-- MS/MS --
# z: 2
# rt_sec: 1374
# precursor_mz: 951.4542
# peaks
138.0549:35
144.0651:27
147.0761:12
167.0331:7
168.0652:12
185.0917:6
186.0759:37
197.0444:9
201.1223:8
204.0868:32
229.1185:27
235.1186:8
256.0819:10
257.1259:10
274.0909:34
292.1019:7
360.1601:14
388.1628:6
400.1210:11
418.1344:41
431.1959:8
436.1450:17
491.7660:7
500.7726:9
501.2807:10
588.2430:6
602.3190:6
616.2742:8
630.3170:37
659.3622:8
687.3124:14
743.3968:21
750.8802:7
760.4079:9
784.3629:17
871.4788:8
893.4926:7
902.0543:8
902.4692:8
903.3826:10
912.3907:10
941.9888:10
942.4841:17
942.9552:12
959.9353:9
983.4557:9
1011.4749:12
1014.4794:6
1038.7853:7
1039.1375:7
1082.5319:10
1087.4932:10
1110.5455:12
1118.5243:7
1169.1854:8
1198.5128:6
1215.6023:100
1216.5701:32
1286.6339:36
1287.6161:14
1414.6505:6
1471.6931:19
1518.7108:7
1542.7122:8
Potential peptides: {"VEMAGQAPSQEDRAQVVS": "high, 90%"}
Modified residues: none
Chemical formula: C77H128N24O30S
Monoisotopic mass: 1900.8949 Da
Protein: Talin-1 (TLN1, Q9Y490)
Protein positions: 1286-1303
Organism: Homo sapiens
Matched peaks:
y11: 1215.6023
y12: 1286.6339
b2: 229.1185
y14: 1471.6931
b8: 784.3629
b3: 360.1601
b7: 687.3124
parent-NH3²⁺: 942.9552
internal AGQ: 257.1259
b6: 616.2742
b4: 431.1959
a2: 201.1223
y10: 1118.5243
internal MAGQ: 388.1628
y9-NH3: 1014.4794

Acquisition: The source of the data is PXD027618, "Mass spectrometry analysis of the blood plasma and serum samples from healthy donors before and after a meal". Organism(s): Homo sapiens. Healthy donors gave serum before a meal and 3, 5, 7 and 9 h after a meal to follow how microbiota-derived (non-human) peptides in the bloodstream change over time after food intake. Serum peptidomes were searched against a combined human and human-microbiota protein database. Conditions of this sample: material: blood serum; clinical group: healthy; extract: endogenous peptides (below 10 kDa ultrafiltrate, C18 desalted). Protease: none. Mass spectrometer used: Q Exactive HF.